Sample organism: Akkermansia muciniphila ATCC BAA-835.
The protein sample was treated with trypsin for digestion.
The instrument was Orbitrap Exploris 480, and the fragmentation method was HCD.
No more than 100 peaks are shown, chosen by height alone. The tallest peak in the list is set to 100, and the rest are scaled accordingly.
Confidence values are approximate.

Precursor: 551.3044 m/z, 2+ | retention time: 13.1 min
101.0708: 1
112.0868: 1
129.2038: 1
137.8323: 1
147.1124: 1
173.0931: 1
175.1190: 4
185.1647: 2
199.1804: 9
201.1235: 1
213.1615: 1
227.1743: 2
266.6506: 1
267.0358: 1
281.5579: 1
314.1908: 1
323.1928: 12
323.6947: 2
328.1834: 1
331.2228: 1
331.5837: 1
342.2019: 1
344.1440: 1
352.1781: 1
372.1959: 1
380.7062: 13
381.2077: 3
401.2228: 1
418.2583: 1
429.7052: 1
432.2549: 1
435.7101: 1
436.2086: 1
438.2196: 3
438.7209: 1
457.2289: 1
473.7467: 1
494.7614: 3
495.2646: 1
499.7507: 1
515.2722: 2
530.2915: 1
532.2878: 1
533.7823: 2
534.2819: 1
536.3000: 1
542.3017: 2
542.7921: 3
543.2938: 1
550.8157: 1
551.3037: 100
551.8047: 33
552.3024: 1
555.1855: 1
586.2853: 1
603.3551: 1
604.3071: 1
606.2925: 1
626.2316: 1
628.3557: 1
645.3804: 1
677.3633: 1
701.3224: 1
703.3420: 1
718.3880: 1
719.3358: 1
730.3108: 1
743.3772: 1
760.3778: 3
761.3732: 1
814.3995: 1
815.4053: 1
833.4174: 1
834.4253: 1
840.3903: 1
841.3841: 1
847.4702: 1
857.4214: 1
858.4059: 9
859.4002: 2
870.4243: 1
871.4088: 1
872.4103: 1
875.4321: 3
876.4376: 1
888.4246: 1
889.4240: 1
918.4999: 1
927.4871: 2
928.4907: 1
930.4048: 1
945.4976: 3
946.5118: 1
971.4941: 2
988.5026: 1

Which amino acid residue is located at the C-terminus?
Arginine, written R.

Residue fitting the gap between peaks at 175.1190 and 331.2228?
The distance between the peaks is 156.1038, which fits the residue mass of arginine (R), 156.1011.

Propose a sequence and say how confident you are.
LIDDLNSRR
Match probability: 99%

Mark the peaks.
mz,ion
112.0868,imm. R-NH3
175.1190,y1
199.1804,a2
227.1743,b2
266.6506,y4 2+
314.1908,y2-NH3
323.1928,y5 2+
323.6947,y5 2+ isotope
331.2228,y2
342.2019,b3
344.1440,int IDD
372.1959,y6-NH3 2+
380.7062,y6 2+
381.2077,y6 2+ isotope
401.2228,y3-NH3
429.7052,y7-NH3 2+
438.2196,y7 2+
438.7209,y7 2+ isotope
457.2289,b4
494.7614,y8 2+
495.2646,y8 2+ isotope
515.2722,y4-NH3
542.3017,p-H2O 2+
542.7921,p-NH3 2+
543.2938,p-NH3 2+ isotope
551.3037,p 2+
551.8047,p 2+ isotope
552.3024,p 2+ 2nd isotope
628.3557,y5-NH3
645.3804,y5
743.3772,y6-NH3
857.4214,y7-H2O
858.4059,y7-NH3
875.4321,y7
876.4376,y7 isotope
927.4871,b8
928.4907,b8 isotope
971.4941,y8-NH3

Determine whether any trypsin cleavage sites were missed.
1, on the C-terminal side of R8.

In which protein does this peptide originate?
Carboxyl transferase (Amuc_0201, B2UM96), residues 7 to 15.